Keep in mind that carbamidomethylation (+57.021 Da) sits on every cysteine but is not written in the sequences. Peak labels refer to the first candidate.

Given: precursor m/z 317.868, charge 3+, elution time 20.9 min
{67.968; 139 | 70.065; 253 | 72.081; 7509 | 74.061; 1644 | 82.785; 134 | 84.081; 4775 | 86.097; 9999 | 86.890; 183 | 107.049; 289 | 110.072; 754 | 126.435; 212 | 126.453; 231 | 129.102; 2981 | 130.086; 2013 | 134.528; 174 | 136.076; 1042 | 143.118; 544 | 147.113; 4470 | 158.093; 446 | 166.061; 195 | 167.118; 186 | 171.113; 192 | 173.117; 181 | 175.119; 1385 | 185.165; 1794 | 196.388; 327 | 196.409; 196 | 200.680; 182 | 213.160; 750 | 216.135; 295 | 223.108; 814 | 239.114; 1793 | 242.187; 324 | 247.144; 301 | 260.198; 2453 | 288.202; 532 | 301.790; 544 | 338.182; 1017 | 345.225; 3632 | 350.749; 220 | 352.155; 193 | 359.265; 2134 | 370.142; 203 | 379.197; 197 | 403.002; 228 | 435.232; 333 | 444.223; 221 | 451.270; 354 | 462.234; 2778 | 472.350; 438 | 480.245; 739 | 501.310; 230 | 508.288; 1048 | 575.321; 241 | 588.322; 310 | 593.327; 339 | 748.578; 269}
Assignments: immonium L/I at 86.097, immonium V at 72.081, immonium K-NH3 at 84.081, y1 at 147.113, y1-H2O at 129.102, b4-H2O at 462.234, y2 at 260.198, y3 at 359.265, y1-NH3 at 130.086, internal LV-CO at 185.165, y1^2+ at 74.061, immonium Y at 136.076, internal LV at 213.160, b4 at 480.245, y4 at 472.350, b5 at 593.327, y2-H2O at 242.187, b2 at 216.135, b5-H2O at 575.321, b3 at 379.197
Match: KSYTLVLK
Match probability: 99%
Modified residues: none; Calculated monoisotopic mass: 950.5801 Da; Bonds covered: 6 of 7; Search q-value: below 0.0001; Protein's organism: Sordaria macrospora

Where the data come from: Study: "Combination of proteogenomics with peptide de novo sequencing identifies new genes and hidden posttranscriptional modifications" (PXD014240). Sample organism: Sordaria macrospora. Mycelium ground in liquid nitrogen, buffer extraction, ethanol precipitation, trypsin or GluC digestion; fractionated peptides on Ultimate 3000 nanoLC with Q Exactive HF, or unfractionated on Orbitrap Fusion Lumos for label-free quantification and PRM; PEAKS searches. The sample was digested using trypsin.